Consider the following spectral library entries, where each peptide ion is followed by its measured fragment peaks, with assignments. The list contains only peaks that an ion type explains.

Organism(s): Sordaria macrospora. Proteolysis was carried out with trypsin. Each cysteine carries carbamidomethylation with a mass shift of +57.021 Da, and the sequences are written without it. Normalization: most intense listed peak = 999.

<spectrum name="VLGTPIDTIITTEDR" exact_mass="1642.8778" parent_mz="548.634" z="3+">
<peak_mz>159.076 175.119 183.149 185.165 187.144 203.103 211.144 213.159 215.138 270.180 273.119 290.145 326.171 371.229 419.189 427.219 450.273 468.279 520.235 540.301 563.356 581.362 603.271 621.282 678.379 696.396 716.355 734.366 779.428 797.437 847.452 892.511 910.522 948.504 1045.510 1063.525</peak_mz>
<intensity>22 224 148 339 72 26 63 154 54 40 30 160 223 57 103 114 25 23 358 43 23 30 38 999 48 70 53 967 268 82 87 110 28 74 60 184</intensity>
<ion>"int(GT)" "y1" "int(PI-CO)" "a2" "int(TI-CO)" "int(TT)" "int(PI)" "b2" "int(TI)" "b3" "y2-NH3" "y2" "int(PID)" "b4" "y3" "int(TPID)" "b5-H2O" "b5" "y4" "int(PIDTI)" "b6-H2O" "b6" "y5-H2O" "y5" "b7-H2O" "b7" "y6-H2O" "y6" "b8-H2O" "b8" "y7" "b9-H2O" "b9" "y8" "y9-H2O" "y9"</ion>
</spectrum>
Reliability: 99%

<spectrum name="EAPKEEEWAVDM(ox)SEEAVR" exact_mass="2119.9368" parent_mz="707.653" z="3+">
<peak_mz>159.091 173.092 175.119 183.077 201.087 274.188 345.223 474.270 603.313 613.282 684.317 690.341 773.380 795.349 799.360 813.364 815.351 837.380 888.405 952.401 987.472 1051.475 1070.474</peak_mz>
<intensity>662 195 369 95 83 150 189 273 334 282 194 946 215 144 368 274 85 477 999 908 418 395 381</intensity>
<ion>"immonium W" "a2" "y1" "b2-H2O" "b2" "y2" "y3" "y4" "y5" "int(PKEEE)" "b6" "y6" "y7-CH4SO" "b7-H2O" "int(PKEEEW)" "b7" "b14-H2O²⁺" "y7" "y8-CH4SO" "y8" "y9-CH4SO" "y9" "b9"</ion>
</spectrum>
Reliability: 99%

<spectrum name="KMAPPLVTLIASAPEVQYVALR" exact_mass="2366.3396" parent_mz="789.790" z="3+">
<peak_mz>175.119 199.107 227.102 326.172 331.178 359.240 407.268 454.229 458.308 621.380 638.369 737.440 749.428 820.474 838.487 848.499 933.564 951.571 977.537 1057.561 1064.656 1074.594 1145.632 1204.711 1232.660 1303.706</peak_mz>
<intensity>30 29 55 24 26 27 27 14 22 67 35 55 73 135 118 107 62 232 27 15 48 999 82 18 149 57</intensity>
<ion>"y1" "int(PE-CO)" "int(PE)" "int(PEV)" "b3" "y3" "int(PPLV)" "int(PEVQ)" "y4" "y5" "b6" "b7" "y6" "b8-H2O" "b8" "y7" "b9-H2O" "b9" "y8" "y9-NH3" "b10" "y9" "y10" "b12-H2O" "y11" "y12"</ion>
</spectrum>
Reliability: 99%